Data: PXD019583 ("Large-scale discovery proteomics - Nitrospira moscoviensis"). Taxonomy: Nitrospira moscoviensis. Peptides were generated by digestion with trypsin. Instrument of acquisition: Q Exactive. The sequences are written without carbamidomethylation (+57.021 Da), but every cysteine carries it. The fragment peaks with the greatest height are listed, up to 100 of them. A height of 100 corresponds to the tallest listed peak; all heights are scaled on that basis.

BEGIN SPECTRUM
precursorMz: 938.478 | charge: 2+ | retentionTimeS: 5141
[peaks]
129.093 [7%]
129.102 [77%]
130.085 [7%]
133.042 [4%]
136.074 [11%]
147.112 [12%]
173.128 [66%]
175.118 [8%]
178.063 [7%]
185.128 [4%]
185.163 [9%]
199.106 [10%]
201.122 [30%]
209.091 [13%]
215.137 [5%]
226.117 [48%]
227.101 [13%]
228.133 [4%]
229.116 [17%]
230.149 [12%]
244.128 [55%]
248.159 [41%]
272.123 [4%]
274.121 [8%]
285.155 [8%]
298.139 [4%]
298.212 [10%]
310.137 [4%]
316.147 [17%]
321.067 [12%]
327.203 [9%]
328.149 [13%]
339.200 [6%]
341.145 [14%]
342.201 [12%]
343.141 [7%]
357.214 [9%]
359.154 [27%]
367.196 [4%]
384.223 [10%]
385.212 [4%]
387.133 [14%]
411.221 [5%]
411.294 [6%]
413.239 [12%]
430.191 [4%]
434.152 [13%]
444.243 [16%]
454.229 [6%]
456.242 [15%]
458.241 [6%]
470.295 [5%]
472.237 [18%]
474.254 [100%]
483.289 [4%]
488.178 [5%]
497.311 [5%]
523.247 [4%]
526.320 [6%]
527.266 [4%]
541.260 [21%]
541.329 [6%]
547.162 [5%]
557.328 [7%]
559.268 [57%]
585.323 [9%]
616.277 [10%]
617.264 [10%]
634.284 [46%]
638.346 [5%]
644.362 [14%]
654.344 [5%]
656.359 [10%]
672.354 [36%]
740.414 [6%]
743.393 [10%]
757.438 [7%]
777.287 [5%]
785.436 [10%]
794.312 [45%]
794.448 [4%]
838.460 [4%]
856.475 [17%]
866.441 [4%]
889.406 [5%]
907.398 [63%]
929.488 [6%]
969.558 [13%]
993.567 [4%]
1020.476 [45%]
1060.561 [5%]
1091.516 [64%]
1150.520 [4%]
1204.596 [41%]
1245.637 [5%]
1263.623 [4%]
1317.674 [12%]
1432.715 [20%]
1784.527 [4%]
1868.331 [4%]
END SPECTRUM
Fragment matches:
y1 +K 147.11
y2 +T 248.16
y4 +PE 474.25
y5 +C 634.28
y6 +C 794.31
y7 +L 907.40
y8 +I 1020.48
y9 +A 1091.52
y10 +L 1204.60
y11 +L 1317.67
y12 +D 1432.72
b2 +SI 201.12
b3 +D 316.15
b4 +K 444.24
b5 +D 559.27
b6 +L 672.35
b7 +L 785.44
b8 +A 856.48
b9 +I 969.56
y1-H2O 129.10
y1-NH3 130.09
y2-H2O 230.15
y4-H2O 456.24
y5-H2O 616.28
y5-NH3 617.26
y6-NH3 777.29
b3-H2O 298.14
b5-H2O 541.26
b6-H2O 654.34
b8-H2O 838.46
a2 173.13
a6 644.36
a7 757.44
internal LA 185.13
internal PE-CO 199.11
internal PE-H2O 209.09
internal PE 227.10
internal ID 229.12
internal DK 244.13
internal LC 274.12
internal LLA 298.21
internal PET-H2O 310.14
internal CC 321.07
internal PET 328.15
internal DLL 342.20
internal IDK 357.21
internal DKD 359.15
internal CPE 387.13
internal LLAI 411.29
internal DLLA 413.24
internal LCC 434.15
internal AILC 458.24
internal KDLL 470.30
internal IDKD 472.24
internal CPET 488.18
internal CCPE 547.16
imm C(cam) 133.04
Plausible peptides:
#1 SIDKDLLAILCCPETK, probability 0.99
Calculated mass: 1874.9482 Da
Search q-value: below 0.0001
Protein: Uncharacterized protein (NITMOv2_0249, A0A0K2G6W1)
Residues: 2-17
Protein's organism: Nitrospira moscoviensis
Observed mass: 1874.941 Da